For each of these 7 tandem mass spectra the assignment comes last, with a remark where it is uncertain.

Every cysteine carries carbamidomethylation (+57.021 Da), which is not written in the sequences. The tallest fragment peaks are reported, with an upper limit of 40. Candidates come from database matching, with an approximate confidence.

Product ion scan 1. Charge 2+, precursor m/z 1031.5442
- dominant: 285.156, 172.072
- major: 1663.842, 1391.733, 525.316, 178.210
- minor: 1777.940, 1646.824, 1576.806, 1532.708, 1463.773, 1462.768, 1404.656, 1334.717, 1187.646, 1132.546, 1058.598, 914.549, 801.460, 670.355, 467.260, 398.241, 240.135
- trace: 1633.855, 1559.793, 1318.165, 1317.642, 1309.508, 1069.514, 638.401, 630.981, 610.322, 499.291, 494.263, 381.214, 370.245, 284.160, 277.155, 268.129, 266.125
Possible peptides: no peptide assigned

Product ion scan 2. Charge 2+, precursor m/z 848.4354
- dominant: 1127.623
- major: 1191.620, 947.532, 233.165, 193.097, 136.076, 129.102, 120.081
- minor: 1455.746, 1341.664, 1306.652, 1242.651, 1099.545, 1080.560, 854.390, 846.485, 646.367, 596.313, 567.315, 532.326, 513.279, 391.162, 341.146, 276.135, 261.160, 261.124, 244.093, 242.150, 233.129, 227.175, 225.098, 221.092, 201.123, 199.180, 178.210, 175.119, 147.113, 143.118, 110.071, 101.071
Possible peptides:
1. IFQDPM(ox)TSLNPFLR at M+1 (99%)
Peak annotations:
101.071 → Q immonium
120.081 → F immonium
175.119 → y1
233.165 → a2
261.160 → b2
341.146 → internal QDP
391.162 → internal FQD
532.326 → y4
596.313 → y10^2
646.367 → y5
846.485 → y7
947.532 → y8
1099.545 → b10-64
1127.623 → y10-64
1191.620 → y10
1242.651 → y11-64
1306.652 → y11

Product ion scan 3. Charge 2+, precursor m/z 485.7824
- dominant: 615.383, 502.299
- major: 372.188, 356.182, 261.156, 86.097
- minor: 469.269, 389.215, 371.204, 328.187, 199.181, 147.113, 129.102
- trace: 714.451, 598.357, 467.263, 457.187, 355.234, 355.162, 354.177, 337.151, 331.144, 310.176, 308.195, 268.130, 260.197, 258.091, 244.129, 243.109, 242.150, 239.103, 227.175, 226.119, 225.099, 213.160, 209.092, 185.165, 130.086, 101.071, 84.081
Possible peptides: unassigned

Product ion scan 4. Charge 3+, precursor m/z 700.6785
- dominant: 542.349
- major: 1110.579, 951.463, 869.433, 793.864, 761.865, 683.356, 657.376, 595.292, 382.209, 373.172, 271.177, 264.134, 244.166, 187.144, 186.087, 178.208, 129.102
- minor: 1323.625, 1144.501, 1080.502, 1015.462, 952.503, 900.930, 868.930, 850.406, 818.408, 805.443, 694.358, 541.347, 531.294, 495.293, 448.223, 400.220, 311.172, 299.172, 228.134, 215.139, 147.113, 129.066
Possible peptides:
1. AGGLTIAQDKESSM(ox)VFGM(ox)PK at M+1 (99%)
Peak annotations:
129.066 → b2
129.102 → y1-18
147.113 → y1
186.087 → b3
228.134 → internal GGL
244.166 → y2
271.177 → a4
299.172 → b4
373.172 → internal DKE
382.209 → b5-18
400.220 → b5
448.223 → y4
495.293 → b6-18
531.294 → y5-64
595.292 → y5
694.358 → y6
761.865 → y14-64^2
793.864 → y14^2
818.408 → y15-64^2
850.406 → y15^2
868.930 → y16-64^2
869.433 → y16-64^2+i
900.930 → y16^2
951.463 → y9-64
1015.462 → y9
1080.502 → y10-64
1144.501 → y10
1323.625 → y12-64

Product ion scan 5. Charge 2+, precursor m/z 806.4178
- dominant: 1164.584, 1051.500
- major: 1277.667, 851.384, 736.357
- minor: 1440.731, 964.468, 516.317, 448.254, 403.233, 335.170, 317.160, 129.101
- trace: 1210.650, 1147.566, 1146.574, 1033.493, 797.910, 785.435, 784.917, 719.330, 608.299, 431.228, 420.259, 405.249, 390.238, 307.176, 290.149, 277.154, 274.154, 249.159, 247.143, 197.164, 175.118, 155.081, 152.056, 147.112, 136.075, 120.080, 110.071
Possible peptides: unidentified

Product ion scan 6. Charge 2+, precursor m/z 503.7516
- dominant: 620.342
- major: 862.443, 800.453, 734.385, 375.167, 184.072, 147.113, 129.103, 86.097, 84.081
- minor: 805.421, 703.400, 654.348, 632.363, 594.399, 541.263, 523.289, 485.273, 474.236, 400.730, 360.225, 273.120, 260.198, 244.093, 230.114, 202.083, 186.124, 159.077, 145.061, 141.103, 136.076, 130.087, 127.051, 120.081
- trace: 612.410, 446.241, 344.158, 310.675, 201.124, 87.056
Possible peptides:
1. (ac)-TGANPYNVK at M+1 (90%)
Peak annotations:
84.081 → K-17 immonium
87.056 → N immonium
129.103 → y1-18
130.087 → y1-17
136.076 → Y immonium
147.113 → y1
310.675 → y5^2
360.225 → y3
375.167 → internal NPY
474.236 → internal PYNV
523.289 → y4
620.342 → y5
734.385 → y6
805.421 → y7
862.443 → y8

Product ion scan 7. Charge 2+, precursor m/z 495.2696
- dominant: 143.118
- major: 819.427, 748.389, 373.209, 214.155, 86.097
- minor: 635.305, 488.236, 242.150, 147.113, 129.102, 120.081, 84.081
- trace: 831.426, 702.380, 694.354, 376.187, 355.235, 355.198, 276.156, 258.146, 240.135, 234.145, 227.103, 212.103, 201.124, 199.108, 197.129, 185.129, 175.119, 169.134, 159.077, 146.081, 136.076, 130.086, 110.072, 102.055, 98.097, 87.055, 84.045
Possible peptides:
1. (ac)-AIKFPN(deam)EK (35%)
2. (ac)-AKIFPN(deam)EK (35%)
3. (ac)-AIKFN(deam)PEK (30%)
The order of two neighbouring residues is in doubt.
Peak annotations under the best match:
84.045 → E-18 immonium
84.081 → K-17 immonium
86.097 → L/I immonium
102.055 → E immonium
120.081 → F immonium
129.102 → y1-18
130.086 → y1-17
147.113 → y1
258.146 → y2-18
276.156 → y2
355.235 → b3
488.236 → y4
635.305 → y5

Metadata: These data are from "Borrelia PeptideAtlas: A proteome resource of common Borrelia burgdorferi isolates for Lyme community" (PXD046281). The sample analysed here came from Borreliella burgdorferi. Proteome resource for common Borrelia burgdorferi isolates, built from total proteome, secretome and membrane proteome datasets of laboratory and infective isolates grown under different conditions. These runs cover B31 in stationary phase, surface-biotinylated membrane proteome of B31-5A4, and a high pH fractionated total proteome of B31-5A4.